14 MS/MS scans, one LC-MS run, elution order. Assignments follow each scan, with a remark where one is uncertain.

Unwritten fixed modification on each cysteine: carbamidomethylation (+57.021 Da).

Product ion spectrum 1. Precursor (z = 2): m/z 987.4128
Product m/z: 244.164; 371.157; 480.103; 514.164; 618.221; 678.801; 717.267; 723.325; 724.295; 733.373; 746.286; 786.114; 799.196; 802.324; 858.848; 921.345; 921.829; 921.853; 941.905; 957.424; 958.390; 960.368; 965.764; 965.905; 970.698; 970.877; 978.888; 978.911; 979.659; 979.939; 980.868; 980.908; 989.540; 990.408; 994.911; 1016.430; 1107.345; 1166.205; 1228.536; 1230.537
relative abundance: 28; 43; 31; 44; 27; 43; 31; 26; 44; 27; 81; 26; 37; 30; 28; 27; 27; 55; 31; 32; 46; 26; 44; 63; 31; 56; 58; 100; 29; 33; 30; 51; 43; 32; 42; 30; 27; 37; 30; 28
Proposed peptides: unassigned
Precursor neutral mass: 1972.811 Da

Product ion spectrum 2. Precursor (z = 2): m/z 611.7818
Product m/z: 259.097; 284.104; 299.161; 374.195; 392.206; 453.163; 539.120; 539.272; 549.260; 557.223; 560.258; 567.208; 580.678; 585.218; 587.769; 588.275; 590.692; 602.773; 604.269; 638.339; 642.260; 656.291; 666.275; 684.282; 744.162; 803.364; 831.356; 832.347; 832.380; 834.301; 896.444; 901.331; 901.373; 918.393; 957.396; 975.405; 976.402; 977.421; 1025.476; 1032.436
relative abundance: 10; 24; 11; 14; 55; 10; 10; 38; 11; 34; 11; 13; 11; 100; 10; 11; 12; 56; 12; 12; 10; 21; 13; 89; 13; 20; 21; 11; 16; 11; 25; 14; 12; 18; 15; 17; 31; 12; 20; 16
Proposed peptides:
#1 QS(-18.01)EGSNVFSGTK | 85%
Calculated monoisotopic mass: 1221.5626 Da
Precursor neutral mass: 1221.549 Da
Residues the ladder does not order: Q1-S2, G4-N6, T11-K12
Annotated peaks: 374.195: y4-H2O, 392.206: y4, 453.163: b5-H2O, 539.272: y5, 557.223: a6, 567.208: b6-H2O, 585.218: b6, 602.773: prec-H2O++, 638.339: y6, 656.291: a7, 666.275: b7-H2O, 684.282: b7, 831.356: b8, 896.444: y9, 901.373: b9-NH3, 918.393: b9, 957.396: b10-H2O, 975.405: b10, 1025.476: y10

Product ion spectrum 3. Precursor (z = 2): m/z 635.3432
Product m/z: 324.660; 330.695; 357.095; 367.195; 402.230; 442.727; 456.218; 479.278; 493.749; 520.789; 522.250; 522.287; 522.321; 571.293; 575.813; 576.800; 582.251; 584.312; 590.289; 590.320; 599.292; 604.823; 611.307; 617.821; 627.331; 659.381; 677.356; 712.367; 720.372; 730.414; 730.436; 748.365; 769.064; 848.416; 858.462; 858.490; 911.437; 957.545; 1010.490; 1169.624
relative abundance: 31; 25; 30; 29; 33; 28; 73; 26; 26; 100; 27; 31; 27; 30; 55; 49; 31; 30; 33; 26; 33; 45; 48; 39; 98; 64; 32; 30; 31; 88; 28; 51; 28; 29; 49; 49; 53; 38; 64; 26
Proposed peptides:
#1 TQT(-18.01)VQAHYVLK | 70%
#2 T(-18.01)QTVQAHYVLK | 20%
The fragments leave the site open.
Precursor neutral mass: 1268.672 Da
Annotated peaks (first sequence): 456.218: b8++, 479.278: y8++, 520.789: y9++, 522.321: y4, 575.813: y10-H2O++, 611.307: b6, 659.381: y5, 720.372: a7, 730.414: y6, 748.365: b7, 858.490: y7, 911.437: b8, 957.545: y8, 1010.490: b9

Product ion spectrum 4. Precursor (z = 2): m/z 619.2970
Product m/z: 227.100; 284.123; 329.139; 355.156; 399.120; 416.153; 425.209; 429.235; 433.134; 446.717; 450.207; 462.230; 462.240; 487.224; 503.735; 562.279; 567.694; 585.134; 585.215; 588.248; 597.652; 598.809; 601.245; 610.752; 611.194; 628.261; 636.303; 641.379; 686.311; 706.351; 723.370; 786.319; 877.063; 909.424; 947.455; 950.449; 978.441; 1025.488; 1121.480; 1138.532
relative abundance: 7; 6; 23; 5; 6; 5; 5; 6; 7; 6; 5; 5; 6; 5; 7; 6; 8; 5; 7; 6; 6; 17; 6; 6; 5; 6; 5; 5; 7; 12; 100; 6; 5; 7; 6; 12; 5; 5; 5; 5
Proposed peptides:
#1 VDNWPENHVK | 45%
Precursor neutral mass: 1236.579 Da
Annotated peaks: 416.153: int(DNW), 446.717: y7-NH3++, 503.735: y8-NH3++, 706.351: y6-NH3, 723.370: y6, 1121.480: y9-NH3, 1138.532: y9

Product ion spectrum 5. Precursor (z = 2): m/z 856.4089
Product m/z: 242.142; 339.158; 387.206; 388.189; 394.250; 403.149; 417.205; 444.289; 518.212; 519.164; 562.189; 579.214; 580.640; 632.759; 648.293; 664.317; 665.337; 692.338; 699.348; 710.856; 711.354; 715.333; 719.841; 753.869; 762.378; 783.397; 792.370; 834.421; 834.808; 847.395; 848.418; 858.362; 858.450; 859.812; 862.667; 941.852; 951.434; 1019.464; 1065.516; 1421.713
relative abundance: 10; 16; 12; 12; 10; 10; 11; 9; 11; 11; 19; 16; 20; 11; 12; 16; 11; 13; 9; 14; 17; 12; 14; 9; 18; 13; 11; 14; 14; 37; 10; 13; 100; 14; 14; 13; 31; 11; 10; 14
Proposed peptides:
#1 QYQDLLSNCDSLKK | 55%
#2 KNSGGGYSIHQHQGNK | 15%
More than one peptide fits the precursor and some of the fragments.
Precursor neutral mass: 1710.803 Da
Annotated peaks (first sequence): 648.293: b5, 710.856: y12++, 711.354: y12++ isotope, 783.397: y13-H2O++, 847.395: y7-NH3, 848.418: b7

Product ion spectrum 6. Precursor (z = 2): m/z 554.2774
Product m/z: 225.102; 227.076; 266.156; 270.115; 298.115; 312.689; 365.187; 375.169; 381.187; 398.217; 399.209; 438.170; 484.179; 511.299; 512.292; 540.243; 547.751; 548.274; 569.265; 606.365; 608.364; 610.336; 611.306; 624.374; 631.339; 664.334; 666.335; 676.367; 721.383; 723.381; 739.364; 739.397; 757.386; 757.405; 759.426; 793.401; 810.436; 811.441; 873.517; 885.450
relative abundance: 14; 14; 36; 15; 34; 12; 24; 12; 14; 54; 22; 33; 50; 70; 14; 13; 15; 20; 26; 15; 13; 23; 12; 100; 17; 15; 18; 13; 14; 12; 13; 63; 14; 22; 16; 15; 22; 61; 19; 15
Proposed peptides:
#1 (-18.01)-EWADILNHK | 75%
Precursor neutral mass: 1106.540 Da
Annotated peaks: 266.156: y2-H2O, 270.115: a2, 298.115: b2, 312.689: y5++, 365.187: int(LNH), 381.187: y3-NH3, 398.217: y3, 484.179: b4, 511.299: y4, 624.374: y5, 721.383: y6-H2O, 739.397: y6, 793.401: y7-NH3, 810.436: y7

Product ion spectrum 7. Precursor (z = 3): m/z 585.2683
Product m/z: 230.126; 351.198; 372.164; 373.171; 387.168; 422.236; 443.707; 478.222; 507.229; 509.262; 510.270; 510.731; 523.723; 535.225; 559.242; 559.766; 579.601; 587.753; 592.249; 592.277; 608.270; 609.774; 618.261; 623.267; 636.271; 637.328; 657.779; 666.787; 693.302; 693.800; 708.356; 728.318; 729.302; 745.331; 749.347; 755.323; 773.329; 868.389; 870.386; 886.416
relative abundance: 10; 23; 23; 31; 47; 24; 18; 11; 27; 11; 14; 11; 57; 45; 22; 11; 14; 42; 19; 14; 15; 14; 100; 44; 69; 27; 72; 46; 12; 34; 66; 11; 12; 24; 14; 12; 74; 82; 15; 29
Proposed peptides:
#1 QFNYT(-18.01)HICAGASAFGK | 85%
Calculated monoisotopic mass: 1752.8042 Da
Precursor neutral mass: 1752.783 Da
Residues the ladder does not order: Q1-T5, F14-K16
Annotated peaks: 351.198: y3, 372.164: b3-H2O, 387.168: b6++, 422.236: y4, 443.707: b7++, 509.262: y5, 523.723: b8++, 535.225: b4-H2O, 559.242: b9++, 559.766: y11++, 587.753: b10++, 592.277: y12-H2O++, 618.261: b5-H2O, 623.267: b11++, 636.271: b5, 637.328: y7, 657.779: b12-H2O++, 666.787: b12++, 693.302: b13-H2O++, 708.356: y8, 745.331: a6, 755.323: b6-H2O, 773.329: b6, 868.389: y9, 886.416: b7

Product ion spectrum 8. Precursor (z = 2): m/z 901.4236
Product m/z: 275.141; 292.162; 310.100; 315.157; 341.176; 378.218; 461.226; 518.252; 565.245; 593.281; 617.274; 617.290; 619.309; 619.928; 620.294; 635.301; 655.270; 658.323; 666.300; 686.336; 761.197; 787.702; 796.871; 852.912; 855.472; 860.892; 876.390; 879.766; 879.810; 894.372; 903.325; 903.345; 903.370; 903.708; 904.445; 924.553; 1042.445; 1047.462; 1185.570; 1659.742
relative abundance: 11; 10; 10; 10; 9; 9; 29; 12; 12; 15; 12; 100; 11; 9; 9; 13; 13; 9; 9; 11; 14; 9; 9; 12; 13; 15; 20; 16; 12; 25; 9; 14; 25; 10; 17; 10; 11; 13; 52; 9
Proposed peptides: not identified
Precursor neutral mass: 1800.833 Da

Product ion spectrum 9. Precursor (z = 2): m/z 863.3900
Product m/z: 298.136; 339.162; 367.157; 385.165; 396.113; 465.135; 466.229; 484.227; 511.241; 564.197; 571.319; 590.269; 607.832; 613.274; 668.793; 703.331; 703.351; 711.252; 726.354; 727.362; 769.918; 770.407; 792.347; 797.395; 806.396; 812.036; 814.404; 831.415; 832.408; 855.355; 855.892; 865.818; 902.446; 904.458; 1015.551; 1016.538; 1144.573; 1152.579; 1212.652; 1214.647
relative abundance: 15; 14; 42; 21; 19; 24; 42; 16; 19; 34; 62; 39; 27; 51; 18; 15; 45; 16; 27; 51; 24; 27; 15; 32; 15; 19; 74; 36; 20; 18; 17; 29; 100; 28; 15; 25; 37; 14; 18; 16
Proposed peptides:
#1 S(+79.97)VESVELAQLEENAK | 95%
Calculated monoisotopic mass: 1724.7870 Da
Precursor neutral mass: 1724.765 Da
Residues the ladder does not order: S1-E3, S4-V5, E11-K15
Annotated peaks: 298.136: b3-H3PO4, 385.165: b4-H3PO4, 396.113: b3, 465.135: b4-H2O, 484.227: b5-H3PO4, 564.197: b5-H2O, 590.269: y5, 613.274: b6-H3PO4, 703.351: y6, 711.252: b6, 726.354: b7-H3PO4, 797.395: b8-H3PO4, 814.404: prec-H3PO4++, 831.415: y7, 902.446: y8, 1015.551: y9, 1144.573: y10

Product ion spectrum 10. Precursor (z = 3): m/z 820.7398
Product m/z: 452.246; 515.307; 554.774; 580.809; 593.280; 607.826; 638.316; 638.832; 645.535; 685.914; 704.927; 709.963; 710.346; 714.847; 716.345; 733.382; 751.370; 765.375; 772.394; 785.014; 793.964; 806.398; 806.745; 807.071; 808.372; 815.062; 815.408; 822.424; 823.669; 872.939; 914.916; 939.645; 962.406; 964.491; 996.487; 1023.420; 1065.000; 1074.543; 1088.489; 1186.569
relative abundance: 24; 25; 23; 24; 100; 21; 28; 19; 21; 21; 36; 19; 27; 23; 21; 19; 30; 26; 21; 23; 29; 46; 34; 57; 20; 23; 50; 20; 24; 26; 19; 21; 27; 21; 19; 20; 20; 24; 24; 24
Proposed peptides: not identified
Precursor neutral mass: 2459.198 Da

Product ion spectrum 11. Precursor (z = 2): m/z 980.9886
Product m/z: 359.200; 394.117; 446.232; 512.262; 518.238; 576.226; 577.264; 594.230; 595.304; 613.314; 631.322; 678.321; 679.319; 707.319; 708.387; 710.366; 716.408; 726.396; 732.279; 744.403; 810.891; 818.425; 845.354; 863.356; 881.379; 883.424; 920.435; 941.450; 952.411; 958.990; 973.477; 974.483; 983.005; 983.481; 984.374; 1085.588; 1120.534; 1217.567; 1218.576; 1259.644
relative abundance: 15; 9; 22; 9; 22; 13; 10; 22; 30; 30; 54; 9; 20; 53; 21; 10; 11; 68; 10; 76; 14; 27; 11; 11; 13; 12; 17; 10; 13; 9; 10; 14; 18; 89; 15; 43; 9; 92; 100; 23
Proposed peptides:
#1 LLDTSTIPAEELTMSPSR | 90%
Calculated monoisotopic mass: 1959.9823 Da
Precursor neutral mass: 1959.963 Da
Residues the ladder does not order: L1-T6, A9-E10, E11-L12, P16-R18
Annotated peaks: 359.200: y3, 446.232: y4, 512.262: b5-H2O, 577.264: y5, 613.314: b6-H2O, 631.322: b6, 678.321: y6, 716.408: a7, 726.396: b7-H2O, 744.403: b7, 920.435: y8, 1120.534: y10, 1217.567: y11, 1218.576: y11 isotope

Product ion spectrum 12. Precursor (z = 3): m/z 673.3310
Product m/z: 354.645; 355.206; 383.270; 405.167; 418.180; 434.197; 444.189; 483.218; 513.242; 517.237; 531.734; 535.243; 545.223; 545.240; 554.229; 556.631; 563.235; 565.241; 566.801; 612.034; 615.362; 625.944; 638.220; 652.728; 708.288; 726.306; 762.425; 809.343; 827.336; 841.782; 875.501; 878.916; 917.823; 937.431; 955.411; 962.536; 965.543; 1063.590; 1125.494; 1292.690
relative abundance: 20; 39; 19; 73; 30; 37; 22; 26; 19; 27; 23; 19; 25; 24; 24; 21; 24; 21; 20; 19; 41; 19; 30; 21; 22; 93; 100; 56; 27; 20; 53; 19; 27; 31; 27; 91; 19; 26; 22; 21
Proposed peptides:
#1 PSGGYTYTQTSIFLFHAK | 90%
Calculated monoisotopic mass: 2016.9945 Da
Precursor neutral mass: 2016.971 Da
Residues the ladder does not order: P1-T6, T8-Q9, L14-F15, H16-K18
Annotated peaks: 355.206: y3, 444.189: b5-H2O, 563.235: b6, 615.362: y5, 708.288: b7-H2O, 726.306: b7, 762.425: y6, 809.343: b8-H2O, 875.501: y7, 955.411: b9, 962.536: y8, 1063.590: y9, 1292.690: y11

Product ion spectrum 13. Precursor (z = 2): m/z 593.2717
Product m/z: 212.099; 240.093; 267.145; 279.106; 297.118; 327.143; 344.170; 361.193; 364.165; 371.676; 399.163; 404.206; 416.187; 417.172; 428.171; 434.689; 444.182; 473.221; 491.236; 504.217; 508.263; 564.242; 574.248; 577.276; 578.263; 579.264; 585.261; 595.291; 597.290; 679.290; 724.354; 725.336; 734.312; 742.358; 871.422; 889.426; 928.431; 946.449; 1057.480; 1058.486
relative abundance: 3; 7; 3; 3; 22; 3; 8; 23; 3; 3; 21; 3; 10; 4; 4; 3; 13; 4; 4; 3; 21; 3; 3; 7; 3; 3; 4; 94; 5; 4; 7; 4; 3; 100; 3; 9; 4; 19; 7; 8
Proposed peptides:
#1 (-18.01)-EQGFFSFWR | 75%
Precursor neutral mass: 1184.529 Da
Annotated peaks: 212.099: a2, 240.093: b2, 279.106: b3-H2O, 297.118: b3, 344.170: y2-NH3, 361.193: y2, 416.187: a4, 444.182: b4, 491.236: y3-NH3, 508.263: y3, 577.276: y4-H2O, 578.263: y4-NH3, 595.291: y4, 724.354: y5-H2O, 725.336: y5-NH3, 742.358: y5, 871.422: y6-H2O, 889.426: y6, 928.431: y7-H2O, 946.449: y7, 1057.480: y8-NH3, 1058.486: y8-NH3 isotope

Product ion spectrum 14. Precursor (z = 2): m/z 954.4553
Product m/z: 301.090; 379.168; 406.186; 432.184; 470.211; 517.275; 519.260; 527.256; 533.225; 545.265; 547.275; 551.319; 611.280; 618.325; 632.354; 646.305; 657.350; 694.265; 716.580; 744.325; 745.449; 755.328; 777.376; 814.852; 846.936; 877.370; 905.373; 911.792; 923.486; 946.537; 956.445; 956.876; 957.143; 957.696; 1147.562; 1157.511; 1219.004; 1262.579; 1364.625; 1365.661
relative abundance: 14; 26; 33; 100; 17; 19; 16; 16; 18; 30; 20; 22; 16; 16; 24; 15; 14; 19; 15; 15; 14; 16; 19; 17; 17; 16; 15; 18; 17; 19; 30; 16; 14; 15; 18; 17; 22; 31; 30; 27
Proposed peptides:
#1 CSALITDDLTDAIICAR | 90%
Calculated monoisotopic mass: 1906.9128 Da
Precursor neutral mass: 1906.896 Da
Residues the ladder does not order: C1-L4, D8-A12, C15-R17
Annotated peaks: 301.090: b3-H2O, 406.186: y3, 432.184: b4, 517.275: a5, 519.260: y4, 527.256: b5-H2O, 545.265: b5, 632.354: y5, 646.305: b6, 1147.562: y10, 1262.579: y11

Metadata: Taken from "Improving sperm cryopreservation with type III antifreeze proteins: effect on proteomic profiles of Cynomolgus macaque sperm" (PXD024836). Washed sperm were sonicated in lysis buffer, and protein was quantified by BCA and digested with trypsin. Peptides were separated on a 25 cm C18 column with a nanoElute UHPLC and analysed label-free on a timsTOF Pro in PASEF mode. Recorded for this sample: organism: Macaca fascicularis; material: sperm. Proteins were cut into peptides with trypsin. The instrument used was timsTOF Pro.